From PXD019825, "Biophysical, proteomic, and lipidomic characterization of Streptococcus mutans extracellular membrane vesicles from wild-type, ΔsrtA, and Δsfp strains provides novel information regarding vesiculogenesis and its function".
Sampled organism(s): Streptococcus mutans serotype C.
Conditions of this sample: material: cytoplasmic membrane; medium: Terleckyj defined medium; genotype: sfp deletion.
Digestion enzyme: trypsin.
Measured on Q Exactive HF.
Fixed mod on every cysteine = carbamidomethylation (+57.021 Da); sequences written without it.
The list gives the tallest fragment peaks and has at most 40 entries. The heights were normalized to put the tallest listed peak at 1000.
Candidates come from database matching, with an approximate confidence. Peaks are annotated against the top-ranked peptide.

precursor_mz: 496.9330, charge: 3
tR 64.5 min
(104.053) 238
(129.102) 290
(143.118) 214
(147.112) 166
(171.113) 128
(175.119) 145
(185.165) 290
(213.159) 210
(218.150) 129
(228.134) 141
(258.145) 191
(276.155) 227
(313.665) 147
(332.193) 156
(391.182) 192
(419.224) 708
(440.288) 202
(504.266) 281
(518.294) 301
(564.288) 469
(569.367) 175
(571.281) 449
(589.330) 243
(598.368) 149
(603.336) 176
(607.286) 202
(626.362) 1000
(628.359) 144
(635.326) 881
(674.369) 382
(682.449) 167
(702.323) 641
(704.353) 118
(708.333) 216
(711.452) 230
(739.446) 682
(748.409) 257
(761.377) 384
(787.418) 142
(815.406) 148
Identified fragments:
702.323  b6
571.281  b5
674.369  y6
129.102  y1-H2O
504.266  y4
104.053  imm M
276.155  y2
143.118  a2
391.182  y3
258.145  y2-H2O
603.336  y5
147.112  y1
815.406  b7
171.113  b2
ID: AVRDEMIAVLDEK (0.90)
Mods: none
Monoisotopic mass: 1487.7654 Da
Bonds covered: 9 of 12
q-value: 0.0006
From protein: Fe-S cluster assembly protein SufD (sufD, A0AAX1K0Z8)
Residues: 404-416
Taxon: Streptococcus mutans
Stretches of unproven order: A1-V2, R3-E5
Probably co-isolated: IRAVGELLANQFR, 3+, precursor 496.29. Ions: y1 175.119, y4 564.288, b6 626.362, y5 635.326, b7 739.446, y6 748.409